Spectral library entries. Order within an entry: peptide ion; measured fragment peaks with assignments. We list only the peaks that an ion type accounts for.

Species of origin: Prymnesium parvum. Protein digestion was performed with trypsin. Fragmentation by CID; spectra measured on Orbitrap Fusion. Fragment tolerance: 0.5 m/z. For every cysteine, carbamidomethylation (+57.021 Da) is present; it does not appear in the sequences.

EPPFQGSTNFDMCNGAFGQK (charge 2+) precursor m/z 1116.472
- 453.27 / 15 b4-H2O
- 479.26 / 22 y4
- 639.23 / 11 b6-NH3
- 721.36 / 9 y7
- 725.35 / 9 b7-H2O
- 863.42 / 9 y8-H2O
- 881.39 / 30 y8
- 1012.41 / 22 y9
- 1087.55 / 49 b10-H2O
- 1127.58 / 42 y10
- 1128.40 / 13 y10 13C
- 1220.58 / 18 b11
- 1388.54 / 39 y12
- 1489.68 / 22 y13
- 1490.57 / 14 y13 13C
- 1576.71 / 24 y14
- 1633.66 / 100 y15
- 1634.48 / 32 y15 13C
- 1664.67 / 20 b15-H2O
Conf.: confident

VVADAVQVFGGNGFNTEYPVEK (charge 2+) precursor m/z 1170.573
- 375.26 / 8 y3
- 456.30 / 16 b5
- 472.25 / 100 y4
- 555.36 / 7 b6
- 635.46 / 29 y5
- 683.26 / 9 b7
- 782.39 / 32 b8
- 865.37 / 8 y7
- 929.62 / 25 b9
- 930.49 / 11 b9 13C
- 979.33 / 15 y8
- 1043.45 / 7 b11
- 1157.69 / 6 b12
- 1183.68 / 9 y10
- 1411.62 / 35 y13
- 1558.70 / 43 y14
- 1559.75 / 77 b16-NH3
- 1560.60 / 8 b16-NH3 13C
- 1640.75 / 11 y15-NH3
- 1657.81 / 18 y15
- 1705.78 / 17 b17
- 1868.78 / 31 b18
Conf.: confident

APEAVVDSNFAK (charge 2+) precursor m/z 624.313
- 201.13 / 4 y2-NH3
- 298.14 / 27 b3
- 369.14 / 31 b4
- 440.26 / 27 a5 or y8++
- 468.20 / 38 b5
- 479.24 / 28 y4
- 480.30 / 5 y4 13C
- 566.18 / 12 y5
- 567.32 / 26 b6
- 568.23 / 5 b6 13C
- 588.82 / 31 y11++
- 615.28 / 34 precursor-H2O++
- 681.33 / 49 y6
- 769.42 / 4 b8
- 780.44 / 100 y7
- 879.49 / 44 y8
- 950.55 / 32 y9
- 1079.55 / 18 y10
- 1101.52 / 8 b11
Conf.: confident

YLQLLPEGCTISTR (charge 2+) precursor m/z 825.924
- 363.15 / 2 y3
- 405.23 / 6 b3
- 518.22 / 10 b4
- 603.48 / 9 a5
- 614.41 / 4 b5-NH3
- 631.39 / 43 b5
- 632.37 / 1 b5 13C
- 687.87 / 4 y12++
- 737.56 / 2 y6
- 1020.55 / 100 y9
- 1133.61 / 7 y10
- 1246.71 / 4 y11
- 1288.71 / 3 b11
Conf.: confident

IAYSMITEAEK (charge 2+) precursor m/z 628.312
- 185.11 / 11 b2
- 258.07 / 3 y2-H2O
- 276.12 / 5 y2
- 347.23 / 10 y3
- 348.18 / 19 b3
- 417.17 / 4 b4-H2O
- 418.00 / 1 b4-H2O 13C
- 435.17 / 16 b4
- 436.13 / 3 b4 13C
- 476.20 / 28 y4
- 477.18 / 4 y4 13C
- 536.24 / 40 y9++
- 548.27 / 15 b5-H2O
- 549.29 / 2 b5-H2O 13C
- 566.25 / 31 b5
- 567.19 / 5 b5 13C
- 577.30 / 51 y5
- 578.11 / 6 y5 13C
- 619.54 / 45 precursor-H2O++
- 661.34 / 6 b6-H2O
- 662.38 / 2 b6-H2O 13C
- 679.36 / 26 b6
- 690.36 / 65 y6
- 762.41 / 9 b7-H2O
- 780.42 / 10 b7
- 781.39 / 4 b7 13C
- 821.43 / 32 y7
- 822.37 / 12 y7 13C
- 908.50 / 53 y8
- 909.49 / 25 b8
- 980.54 / 5 b9
- 1053.47 / 2 y9-H2O
- 1071.55 / 100 y9
- 1072.53 / 46 y9 13C
- 1091.45 / 3 b10-H2O
- 1109.49 / 10 b10
- 1110.53 / 5 b10 13C
- 1142.62 / 11 y10
- 1143.58 / 6 y10 13C
Conf.: confident